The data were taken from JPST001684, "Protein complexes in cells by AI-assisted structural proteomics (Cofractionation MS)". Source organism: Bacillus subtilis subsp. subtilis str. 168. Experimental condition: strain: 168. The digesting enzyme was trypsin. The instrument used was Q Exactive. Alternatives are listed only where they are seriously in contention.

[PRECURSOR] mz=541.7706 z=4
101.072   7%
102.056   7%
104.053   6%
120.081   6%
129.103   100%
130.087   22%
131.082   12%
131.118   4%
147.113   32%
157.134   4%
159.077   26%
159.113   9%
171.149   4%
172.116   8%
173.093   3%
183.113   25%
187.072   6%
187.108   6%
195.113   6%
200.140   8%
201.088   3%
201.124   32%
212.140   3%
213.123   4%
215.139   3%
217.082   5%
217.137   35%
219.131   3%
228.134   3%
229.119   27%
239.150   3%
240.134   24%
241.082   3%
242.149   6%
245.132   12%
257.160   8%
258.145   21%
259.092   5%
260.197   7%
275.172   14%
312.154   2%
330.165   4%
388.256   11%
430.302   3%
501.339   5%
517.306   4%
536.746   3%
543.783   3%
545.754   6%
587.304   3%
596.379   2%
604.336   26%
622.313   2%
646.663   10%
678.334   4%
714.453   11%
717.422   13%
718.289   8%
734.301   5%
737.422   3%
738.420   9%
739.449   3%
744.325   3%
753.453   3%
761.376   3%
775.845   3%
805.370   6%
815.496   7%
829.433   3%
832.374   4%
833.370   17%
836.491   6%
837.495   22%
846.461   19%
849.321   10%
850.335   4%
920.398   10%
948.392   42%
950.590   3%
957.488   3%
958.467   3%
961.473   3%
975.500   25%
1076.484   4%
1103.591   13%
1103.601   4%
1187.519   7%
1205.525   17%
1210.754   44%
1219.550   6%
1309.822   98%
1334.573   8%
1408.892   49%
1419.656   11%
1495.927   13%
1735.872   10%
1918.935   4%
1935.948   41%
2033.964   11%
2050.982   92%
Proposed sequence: LDAEMRDMVKEEISELQK 0.99
Intensity explained: 44%; Cleavages seen: 13 of 17; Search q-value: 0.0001; Protein: Peptide chain release factor 1 (prfA, P45872); Position in protein: 69-86; Organism: Bacillus subtilis; Precursor neutral mass: 2163.053 Da; Stretches of unproven order: M5-V9
Interpreted peaks:
  147.113 y1
  275.172 y2
  388.256 y3
  517.306 y4
  604.336 y5
  717.422 y6
  846.461 y7
  975.500 y8
  1103.591 y9
  1735.872 y14
  622.313 y15^3
  1935.948 y16
  2050.982 y17
  229.119 b2
  129.103 y1-H2O
  130.087 y1-NH3
  257.160 y2-H2O
  258.145 y2-NH3
  587.304 y5-NH3
  829.433 y7-NH3
  957.488 y8-H2O
  958.467 y8-NH3
  543.783 y9-NH3^2
  1918.935 y16-NH3
  2033.964 y17-NH3
  201.124 a2
  312.154 int. EIS-H2O
  330.165 int. EIS
  101.072 immonium Q
  102.056 immonium E
  104.053 immonium M